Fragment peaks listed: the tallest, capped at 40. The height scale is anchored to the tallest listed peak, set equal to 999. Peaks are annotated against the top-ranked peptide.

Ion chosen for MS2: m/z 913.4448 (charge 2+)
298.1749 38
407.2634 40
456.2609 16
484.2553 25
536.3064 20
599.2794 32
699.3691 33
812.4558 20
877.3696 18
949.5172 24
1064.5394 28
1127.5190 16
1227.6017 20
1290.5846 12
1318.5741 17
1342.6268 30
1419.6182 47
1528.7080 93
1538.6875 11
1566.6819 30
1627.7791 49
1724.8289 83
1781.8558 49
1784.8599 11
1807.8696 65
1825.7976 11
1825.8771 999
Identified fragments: 407.2634 -> y3+, 536.3064 -> y4+, 699.3691 -> y5+, 812.4558 -> y6+, 949.5172 -> y7+, 1064.5394 -> y8+, 1227.6017 -> y9+, 1342.6268 -> y10+, 1528.7080 -> y11+, 1627.7791 -> y12+, 1724.8289 -> y13+, 298.1749 -> b3+, 484.2553 -> b4+, 599.2794 -> b5+, 877.3696 -> b7+, 1127.5190 -> b9+, 1290.5846 -> b10+, 1419.6182 -> b11+, 1566.6819 -> b12+, 456.2609 -> a4+, 1538.6875 -> a12+, 1825.8771 -> prec+
First choice: TPVWDYDHLYEFLK
Probability: 99%
Cleavages seen: 12 of 13 | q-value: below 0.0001 | Source protein: Cytochrome c2 (CCNA_03030, A0A0H3CC26) | Species: Caulobacter vibrioides

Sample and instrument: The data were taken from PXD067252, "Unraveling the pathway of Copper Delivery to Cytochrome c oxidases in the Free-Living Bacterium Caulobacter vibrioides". The sample is from Caulobacter vibrioides NA1000. Conditions of this sample: strain: NA1000; material: whole cells. The digest was prepared with trypsin. Mass spectrometer used: timsTOF Pro.